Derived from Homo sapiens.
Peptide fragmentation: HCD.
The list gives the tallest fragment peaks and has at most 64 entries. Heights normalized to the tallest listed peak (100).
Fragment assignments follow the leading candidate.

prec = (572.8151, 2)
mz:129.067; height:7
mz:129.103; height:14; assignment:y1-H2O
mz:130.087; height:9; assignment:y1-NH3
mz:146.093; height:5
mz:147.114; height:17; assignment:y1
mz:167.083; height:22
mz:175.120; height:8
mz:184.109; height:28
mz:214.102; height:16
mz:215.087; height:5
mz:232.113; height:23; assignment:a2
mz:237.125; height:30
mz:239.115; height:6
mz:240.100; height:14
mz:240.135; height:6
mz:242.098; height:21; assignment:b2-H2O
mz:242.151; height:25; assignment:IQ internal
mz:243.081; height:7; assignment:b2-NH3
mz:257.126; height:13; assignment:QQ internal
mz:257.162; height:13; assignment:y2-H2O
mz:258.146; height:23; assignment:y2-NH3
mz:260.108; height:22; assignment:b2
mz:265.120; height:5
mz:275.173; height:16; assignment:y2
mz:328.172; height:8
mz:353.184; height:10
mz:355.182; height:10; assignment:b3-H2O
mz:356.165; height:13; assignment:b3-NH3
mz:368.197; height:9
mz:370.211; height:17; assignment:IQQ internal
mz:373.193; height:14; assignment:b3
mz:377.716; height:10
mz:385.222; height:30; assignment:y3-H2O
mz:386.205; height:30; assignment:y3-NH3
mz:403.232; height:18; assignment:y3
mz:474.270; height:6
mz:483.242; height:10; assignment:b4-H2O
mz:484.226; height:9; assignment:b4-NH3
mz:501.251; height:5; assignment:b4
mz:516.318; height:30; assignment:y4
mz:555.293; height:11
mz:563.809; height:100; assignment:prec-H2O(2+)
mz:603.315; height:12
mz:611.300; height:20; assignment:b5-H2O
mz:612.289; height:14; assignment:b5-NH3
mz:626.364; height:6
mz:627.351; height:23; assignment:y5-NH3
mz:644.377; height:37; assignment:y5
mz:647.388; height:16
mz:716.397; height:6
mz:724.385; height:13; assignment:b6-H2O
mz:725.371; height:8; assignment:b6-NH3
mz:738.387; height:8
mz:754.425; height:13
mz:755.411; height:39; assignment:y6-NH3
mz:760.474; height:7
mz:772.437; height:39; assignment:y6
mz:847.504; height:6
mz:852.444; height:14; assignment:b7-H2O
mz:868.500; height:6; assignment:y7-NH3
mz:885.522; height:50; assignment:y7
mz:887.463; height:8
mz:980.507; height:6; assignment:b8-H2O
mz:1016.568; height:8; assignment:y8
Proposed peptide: QMIQQIQQK (confident, 99%)
Modified residues: none
Formula: C48H85N15O15S
Calculated mass: 1143.6070 Da
Error: +7.5 ppm
Protein's organism: Homo sapiens
Observed mass: 1143.616 Da